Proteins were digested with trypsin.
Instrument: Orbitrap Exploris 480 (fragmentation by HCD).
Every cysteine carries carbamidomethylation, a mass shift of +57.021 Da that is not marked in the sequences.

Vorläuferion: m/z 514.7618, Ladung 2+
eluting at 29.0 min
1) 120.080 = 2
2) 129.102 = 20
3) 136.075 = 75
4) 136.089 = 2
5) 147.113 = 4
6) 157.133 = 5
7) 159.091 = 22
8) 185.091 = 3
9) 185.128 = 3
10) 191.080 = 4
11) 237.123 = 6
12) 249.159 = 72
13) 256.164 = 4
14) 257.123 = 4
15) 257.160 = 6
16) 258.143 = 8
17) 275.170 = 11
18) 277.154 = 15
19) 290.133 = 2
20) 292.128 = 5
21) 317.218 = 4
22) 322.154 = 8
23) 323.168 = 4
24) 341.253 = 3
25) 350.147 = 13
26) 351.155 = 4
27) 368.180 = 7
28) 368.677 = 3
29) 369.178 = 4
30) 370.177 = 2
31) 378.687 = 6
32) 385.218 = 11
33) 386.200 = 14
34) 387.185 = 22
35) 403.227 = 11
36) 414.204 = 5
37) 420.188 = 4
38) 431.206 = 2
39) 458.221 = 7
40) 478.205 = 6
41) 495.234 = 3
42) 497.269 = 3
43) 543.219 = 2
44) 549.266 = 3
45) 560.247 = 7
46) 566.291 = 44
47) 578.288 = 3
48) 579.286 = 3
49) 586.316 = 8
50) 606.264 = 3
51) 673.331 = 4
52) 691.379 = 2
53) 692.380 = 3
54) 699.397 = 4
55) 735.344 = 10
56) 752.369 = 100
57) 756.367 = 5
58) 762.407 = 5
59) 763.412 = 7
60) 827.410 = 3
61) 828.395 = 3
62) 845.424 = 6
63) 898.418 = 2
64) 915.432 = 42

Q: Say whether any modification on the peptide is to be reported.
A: No modification to report.

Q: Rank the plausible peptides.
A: IYWYQQK (prob. 0.85); or LYWYQQK (prob. 0.10)
The I/L forms fit the peaks equally well.

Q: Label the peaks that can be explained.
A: 129.102 (y1-H2O); 136.075 (Y immonium); 147.113 (y1); 159.091 (W immonium); 249.159 (a2); 257.123 (internal QQ); 257.160 (y2-H2O); 258.143 (y2-NH3); 275.170 (y2); 277.154 (b2); 292.128 (internal YQ); 322.154 (internal YW-CO); 350.147 (internal YW); 368.180 (y5-NH3²⁺); 385.218 (y3-H2O); 386.200 (y3-NH3); 403.227 (y3); 420.188 (internal YQQ); 458.221 (y6²⁺); 478.205 (internal WYQ); 549.266 (y4-NH3); 566.291 (y4); 606.264 (internal WYQQ); 735.344 (y5-NH3); 752.369 (y5); 915.432 (y6)

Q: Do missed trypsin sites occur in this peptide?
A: No, none.